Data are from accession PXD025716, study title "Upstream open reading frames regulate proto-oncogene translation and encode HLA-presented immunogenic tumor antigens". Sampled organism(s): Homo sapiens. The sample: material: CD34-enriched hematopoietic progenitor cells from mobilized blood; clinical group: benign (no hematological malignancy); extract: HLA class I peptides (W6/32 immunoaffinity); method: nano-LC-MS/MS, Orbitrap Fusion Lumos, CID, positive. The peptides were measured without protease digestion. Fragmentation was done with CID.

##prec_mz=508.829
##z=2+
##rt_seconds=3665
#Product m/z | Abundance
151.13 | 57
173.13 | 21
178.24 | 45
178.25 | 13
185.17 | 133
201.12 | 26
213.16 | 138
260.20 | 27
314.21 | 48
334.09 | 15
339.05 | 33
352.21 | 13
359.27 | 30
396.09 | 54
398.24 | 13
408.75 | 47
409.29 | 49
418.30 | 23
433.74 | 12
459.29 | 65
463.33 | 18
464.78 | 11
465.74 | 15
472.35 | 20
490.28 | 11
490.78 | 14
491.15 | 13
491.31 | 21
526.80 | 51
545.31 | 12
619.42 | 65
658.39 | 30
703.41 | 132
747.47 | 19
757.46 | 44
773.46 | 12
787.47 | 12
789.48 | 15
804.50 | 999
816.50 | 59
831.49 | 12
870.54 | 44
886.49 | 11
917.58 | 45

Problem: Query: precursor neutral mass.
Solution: Neutral mass = 2 × (m/z − 1.00728) = 1015.643 Da.

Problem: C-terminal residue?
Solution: That is lysine (K).

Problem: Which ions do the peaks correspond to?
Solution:
y2 260.20
y3 359.27
y4 472.35
y5 619.42
y6 747.47
y7 804.50
y8 917.58
y8^2+ 459.29
b2 213.16
b4 398.24
b5 545.31
b6 658.39
b7 757.46
b8 870.54
y7-NH3 787.47
a2 185.17

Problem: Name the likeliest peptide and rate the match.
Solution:
1) VLGQFLVLK - 99%

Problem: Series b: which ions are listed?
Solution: b2, b4, b5, b6, b7 and b8.

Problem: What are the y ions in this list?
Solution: y2, y3, y4, y5, y6, y7 and y8.

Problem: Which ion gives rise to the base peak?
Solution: The identity of the m/z 804.50 peak is y7: the last 7 residues (GQFLVLK), charge 1+.